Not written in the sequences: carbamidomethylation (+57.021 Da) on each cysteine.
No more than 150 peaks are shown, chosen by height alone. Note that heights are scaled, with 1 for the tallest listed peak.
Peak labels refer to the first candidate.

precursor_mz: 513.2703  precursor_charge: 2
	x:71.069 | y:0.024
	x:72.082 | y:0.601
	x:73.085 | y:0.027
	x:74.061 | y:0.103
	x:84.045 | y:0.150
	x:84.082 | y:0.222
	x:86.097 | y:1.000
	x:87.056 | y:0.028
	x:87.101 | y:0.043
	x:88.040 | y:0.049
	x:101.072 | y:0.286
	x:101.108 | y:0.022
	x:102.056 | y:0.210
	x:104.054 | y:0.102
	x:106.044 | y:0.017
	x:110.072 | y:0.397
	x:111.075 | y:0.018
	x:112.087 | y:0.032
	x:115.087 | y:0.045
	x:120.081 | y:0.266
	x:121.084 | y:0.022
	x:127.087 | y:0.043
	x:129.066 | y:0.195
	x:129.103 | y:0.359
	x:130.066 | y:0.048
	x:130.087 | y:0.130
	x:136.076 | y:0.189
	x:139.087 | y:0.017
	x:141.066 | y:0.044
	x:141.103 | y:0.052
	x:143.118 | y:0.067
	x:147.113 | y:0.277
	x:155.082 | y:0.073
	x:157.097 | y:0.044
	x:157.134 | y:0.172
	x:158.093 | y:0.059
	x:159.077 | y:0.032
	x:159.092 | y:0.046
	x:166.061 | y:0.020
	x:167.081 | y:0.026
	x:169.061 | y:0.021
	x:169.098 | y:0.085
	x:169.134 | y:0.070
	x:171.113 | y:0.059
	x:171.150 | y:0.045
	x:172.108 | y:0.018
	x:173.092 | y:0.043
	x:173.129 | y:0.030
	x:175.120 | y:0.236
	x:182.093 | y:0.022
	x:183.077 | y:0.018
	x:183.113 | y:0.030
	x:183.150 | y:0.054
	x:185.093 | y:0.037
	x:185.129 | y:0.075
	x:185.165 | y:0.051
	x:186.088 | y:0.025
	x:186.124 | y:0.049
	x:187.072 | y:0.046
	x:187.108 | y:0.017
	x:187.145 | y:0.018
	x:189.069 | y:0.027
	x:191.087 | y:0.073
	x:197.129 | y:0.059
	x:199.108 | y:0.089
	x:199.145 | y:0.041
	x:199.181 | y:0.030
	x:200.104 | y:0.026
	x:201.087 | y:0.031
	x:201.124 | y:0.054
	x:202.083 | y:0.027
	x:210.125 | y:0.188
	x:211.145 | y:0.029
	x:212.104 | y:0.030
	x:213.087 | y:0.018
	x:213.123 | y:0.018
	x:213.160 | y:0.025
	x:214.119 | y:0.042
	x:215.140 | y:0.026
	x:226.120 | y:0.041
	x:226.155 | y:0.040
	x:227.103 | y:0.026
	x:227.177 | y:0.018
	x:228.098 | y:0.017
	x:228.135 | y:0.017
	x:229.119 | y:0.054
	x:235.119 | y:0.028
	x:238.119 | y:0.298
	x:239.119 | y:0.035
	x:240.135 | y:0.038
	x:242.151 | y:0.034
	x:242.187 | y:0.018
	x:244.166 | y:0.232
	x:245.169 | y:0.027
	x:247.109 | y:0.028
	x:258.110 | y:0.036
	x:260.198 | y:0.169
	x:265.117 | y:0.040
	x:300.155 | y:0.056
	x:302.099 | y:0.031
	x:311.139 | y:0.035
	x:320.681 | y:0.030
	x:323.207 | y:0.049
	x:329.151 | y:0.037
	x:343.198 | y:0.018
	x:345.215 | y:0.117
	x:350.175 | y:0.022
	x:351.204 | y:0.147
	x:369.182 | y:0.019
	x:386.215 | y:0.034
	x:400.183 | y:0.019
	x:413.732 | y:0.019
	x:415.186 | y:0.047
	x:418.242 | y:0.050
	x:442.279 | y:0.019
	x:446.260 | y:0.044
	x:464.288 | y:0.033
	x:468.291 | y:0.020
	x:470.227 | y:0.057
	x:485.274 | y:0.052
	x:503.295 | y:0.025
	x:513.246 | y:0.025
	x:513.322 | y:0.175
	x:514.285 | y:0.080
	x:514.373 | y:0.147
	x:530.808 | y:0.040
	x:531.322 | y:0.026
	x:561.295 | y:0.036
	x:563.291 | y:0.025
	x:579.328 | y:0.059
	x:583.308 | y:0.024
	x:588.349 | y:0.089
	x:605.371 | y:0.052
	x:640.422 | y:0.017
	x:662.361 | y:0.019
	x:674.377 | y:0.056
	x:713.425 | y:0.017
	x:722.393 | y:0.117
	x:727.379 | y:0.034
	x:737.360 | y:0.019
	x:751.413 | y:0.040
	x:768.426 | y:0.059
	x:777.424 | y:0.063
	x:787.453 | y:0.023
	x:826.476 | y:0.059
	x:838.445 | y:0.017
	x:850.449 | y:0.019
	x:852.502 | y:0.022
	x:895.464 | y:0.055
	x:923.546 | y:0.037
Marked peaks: 147.11 (y1 +K) | 244.17 (y2 +P) | 345.22 (y3 +T) | 605.37 (y5 +FL) | 768.43 (y6 +Y) | 129.07 (b2 +GA) | 258.11 (b3 +E) | 129.10 (y1-18) | 130.09 (y1-17) | 226.16 (y2-18) | 751.41 (y6-17) | 101.07 (a2) | 74.06 (T immonium) | 84.05 (E-18 immonium) | 84.08 (K-17 immonium) | 86.10 (L/I immonium) | 101.11 (K immonium) | 102.06 (E immonium) | 120.08 (F immonium) | 136.08 (Y immonium) | 87.10 (L/I immonium+i) | 121.08 (F immonium+i) | 245.17 (y2+i)
Sequences that fit:
* GAEYFLTPK: 0.99
Chemical formula: C49H72N10O14
Error: +3.0 ppm
Explained intensity: 37%
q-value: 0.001
From protein: endopeptidase La (lon2, A0ABY3YZ26)
Taxon: Streptomyces rimosus
Precursor neutral mass: 1024.526 Da
Residues whose order the peaks leave open: G1-A2, F5-L6

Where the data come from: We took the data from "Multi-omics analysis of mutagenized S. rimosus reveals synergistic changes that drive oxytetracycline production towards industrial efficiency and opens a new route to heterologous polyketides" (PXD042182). The sample was sourced from Streptomyces rimosus subsp. rimosus. Recorded for this sample: material: cells. The sample was digested using trypsin. The instrument was Q Exactive HF. Multiply charged fragments may be listed at their singly charged m/z, since the data were charge-deconvoluted.